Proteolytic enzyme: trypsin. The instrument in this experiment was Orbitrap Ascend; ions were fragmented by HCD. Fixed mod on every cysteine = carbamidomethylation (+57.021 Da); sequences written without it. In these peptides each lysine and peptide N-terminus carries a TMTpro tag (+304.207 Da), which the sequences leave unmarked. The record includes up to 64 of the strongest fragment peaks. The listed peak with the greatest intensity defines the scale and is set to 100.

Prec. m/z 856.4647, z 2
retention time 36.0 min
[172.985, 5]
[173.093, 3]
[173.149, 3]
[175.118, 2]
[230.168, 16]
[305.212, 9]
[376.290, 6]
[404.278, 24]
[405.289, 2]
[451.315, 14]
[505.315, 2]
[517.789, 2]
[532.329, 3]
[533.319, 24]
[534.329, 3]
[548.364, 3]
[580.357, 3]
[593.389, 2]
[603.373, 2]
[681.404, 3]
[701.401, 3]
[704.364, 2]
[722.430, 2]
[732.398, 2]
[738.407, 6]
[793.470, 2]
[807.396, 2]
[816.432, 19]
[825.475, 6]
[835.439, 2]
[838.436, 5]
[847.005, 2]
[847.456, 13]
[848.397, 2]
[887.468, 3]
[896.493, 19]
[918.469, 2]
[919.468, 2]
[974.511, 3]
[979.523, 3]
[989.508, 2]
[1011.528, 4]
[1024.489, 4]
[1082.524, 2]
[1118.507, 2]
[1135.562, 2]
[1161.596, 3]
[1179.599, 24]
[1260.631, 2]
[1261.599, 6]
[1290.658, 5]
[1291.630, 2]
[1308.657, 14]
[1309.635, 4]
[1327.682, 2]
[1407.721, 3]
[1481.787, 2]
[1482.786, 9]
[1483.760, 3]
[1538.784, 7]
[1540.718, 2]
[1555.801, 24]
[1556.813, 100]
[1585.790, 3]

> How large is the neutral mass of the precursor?
1710.915 Da, obtained as 2 × (m/z − 1.00728).

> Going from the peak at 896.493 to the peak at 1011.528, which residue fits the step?
The step is 115.035; aspartate (D) has residue mass 115.027 and matches it.

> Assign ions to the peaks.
{"451.315": "y1 +K", "580.357": "y2 +E", "681.404": "y3 +T", "896.493": "y6 +ASG", "1011.528": "y7 +D", "1179.599": "y9 +PA", "1308.657": "y10 +E", "404.278": "b1 +V", "533.319": "b2 +E", "701.401": "b4 +PA", "816.432": "b5 +D", "887.468": "b6 +A", "974.511": "b7 +S", "1261.599": "b10 +GTE", "1161.596": "y9-H2O", "1291.630": "y10-NH3", "376.290": "a1", "847.456": "p-H2O(2+)", "305.212": "cleaved tag"}

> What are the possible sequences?
1. VEPADASGTEK [firm]

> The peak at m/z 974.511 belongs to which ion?
The signal at m/z 974.511 corresponds to b7, namely the first 7 residues (VEPADAS), charge 1+.

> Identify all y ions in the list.
y1, y2, y3, y6, y7, y9 and y10.

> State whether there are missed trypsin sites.
None present.